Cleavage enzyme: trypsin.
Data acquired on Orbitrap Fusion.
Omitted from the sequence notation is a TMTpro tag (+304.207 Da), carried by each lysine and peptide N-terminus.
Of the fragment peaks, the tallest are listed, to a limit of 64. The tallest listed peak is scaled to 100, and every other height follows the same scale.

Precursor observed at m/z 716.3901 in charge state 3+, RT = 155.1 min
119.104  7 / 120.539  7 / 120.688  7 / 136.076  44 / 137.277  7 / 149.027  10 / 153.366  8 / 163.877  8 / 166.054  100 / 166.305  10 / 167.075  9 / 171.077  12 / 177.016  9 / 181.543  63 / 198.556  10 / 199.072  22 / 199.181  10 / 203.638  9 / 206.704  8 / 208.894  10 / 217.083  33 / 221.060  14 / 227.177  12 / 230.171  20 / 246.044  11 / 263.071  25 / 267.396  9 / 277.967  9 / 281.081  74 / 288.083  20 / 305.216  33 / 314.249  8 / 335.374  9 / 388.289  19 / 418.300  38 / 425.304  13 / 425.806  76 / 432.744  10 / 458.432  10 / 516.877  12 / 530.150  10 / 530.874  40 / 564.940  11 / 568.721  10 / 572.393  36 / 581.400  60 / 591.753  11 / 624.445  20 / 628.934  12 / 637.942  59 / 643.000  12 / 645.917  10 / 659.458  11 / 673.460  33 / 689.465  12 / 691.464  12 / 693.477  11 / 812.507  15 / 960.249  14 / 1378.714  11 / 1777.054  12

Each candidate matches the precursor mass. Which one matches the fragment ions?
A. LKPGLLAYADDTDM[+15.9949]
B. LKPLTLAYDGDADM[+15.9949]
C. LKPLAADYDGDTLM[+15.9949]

The answer is B, LKPLTLAYDGDADM[+15.9949]. b and y ions matched in the spectrum: 4 for A, 9 for B and 4 for C.

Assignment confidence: 99%
What each peak is: y(1) = 166.054; y(2) = 281.081; b(1) = 418.300; b(2)^2 = 425.806; b(4)^2 = 530.874; b(5)^2 = 581.400; b(6)^2 = 637.942; b(7)^2 = 673.460; b(9)^2 = 812.507; y(2)-64 = 217.083; y(2)-18 = 263.071; b(5)-18^2 = 572.393; b(6)-18^2 = 628.934; int. DGD = 288.083; immonium Y = 136.076; whole tag = 305.216